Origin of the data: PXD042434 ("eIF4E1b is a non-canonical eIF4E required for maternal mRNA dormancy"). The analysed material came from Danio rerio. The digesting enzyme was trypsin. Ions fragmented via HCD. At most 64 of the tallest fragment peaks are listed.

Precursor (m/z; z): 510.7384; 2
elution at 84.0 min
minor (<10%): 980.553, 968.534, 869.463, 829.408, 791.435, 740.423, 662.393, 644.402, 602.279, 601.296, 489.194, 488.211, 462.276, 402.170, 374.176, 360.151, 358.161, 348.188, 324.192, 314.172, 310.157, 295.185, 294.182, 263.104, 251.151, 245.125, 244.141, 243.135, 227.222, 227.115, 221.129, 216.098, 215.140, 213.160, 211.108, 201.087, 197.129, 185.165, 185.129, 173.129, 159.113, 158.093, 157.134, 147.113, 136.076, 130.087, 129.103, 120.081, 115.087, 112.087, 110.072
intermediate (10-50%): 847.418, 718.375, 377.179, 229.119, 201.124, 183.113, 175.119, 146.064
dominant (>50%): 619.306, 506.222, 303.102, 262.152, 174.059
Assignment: (ac)-MEVIEDSR
Match confidence: 99%
Modified residues: acetylation on the N-terminus | Chemical formula: C41H69N11O17S | Theoretical neutral mass: 1019.4594 Da | Mass error: +2.8 ppm | Backbone bonds with an ion: 7 of 7 | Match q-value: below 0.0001 | Protein: Caveolae-associated protein 1b (cavin1b, A6NA21) | Residues: 1-8 | Precursor neutral mass: 1019.462 Da | Order not fixed by the main ion series: none
Peak assignments: y1 175.119, y2 262.152, y3 377.179, y4 506.222, y5 619.306, y5^2 310.157, y6 718.375, y7 847.418, b1 174.059, b2 303.102, b3 402.170, y1-NH3 158.093, y2-H2O 244.141, y2-NH3 245.125, y3-NH3 360.151, y4-H2O 488.211, y4-NH3 489.194, y5-H2O 601.296, y5-NH3 602.279, y7-H2O 829.408, a1 146.064, a3 374.176, internal VI-CO 185.165, internal EV-CO 201.124, internal EV-H2O 211.108, internal VI 213.160, internal IE-CO 215.140, internal EV 229.119, internal IE 243.135, internal IED 358.161, R-NH3 immonium 112.087